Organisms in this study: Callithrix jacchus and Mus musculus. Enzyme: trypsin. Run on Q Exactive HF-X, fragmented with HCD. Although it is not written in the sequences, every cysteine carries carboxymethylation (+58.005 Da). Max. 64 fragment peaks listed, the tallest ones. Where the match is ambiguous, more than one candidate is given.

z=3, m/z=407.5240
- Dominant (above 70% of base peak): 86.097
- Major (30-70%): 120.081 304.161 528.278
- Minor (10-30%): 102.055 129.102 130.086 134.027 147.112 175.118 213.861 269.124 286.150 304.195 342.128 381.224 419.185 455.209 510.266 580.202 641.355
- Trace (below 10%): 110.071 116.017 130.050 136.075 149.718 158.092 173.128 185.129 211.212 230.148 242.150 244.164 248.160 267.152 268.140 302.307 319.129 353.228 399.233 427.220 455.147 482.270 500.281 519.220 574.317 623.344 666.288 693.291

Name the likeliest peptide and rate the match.
ERLELCDER
How sure: 99%

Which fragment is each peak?
| m/z | ion |
|---|---|
| 175.118 | y1 |
| 304.161 | y2 |
| 419.185 | y3 |
| 580.202 | y4 |
| 693.291 | y5 |
| 286.150 | b2 |
| 399.233 | b3 |
| 528.278 | b4 |
| 641.355 | b5 |
| 158.092 | y1-NH3 |
| 268.140 | b2-H2O |
| 269.124 | b2-NH3 |
| 381.224 | b3-H2O |
| 510.266 | b4-H2O |
| 623.344 | b5-H2O |
| 102.055 | a1 |
| 500.281 | a4 |
| 86.097 | immonium L/I |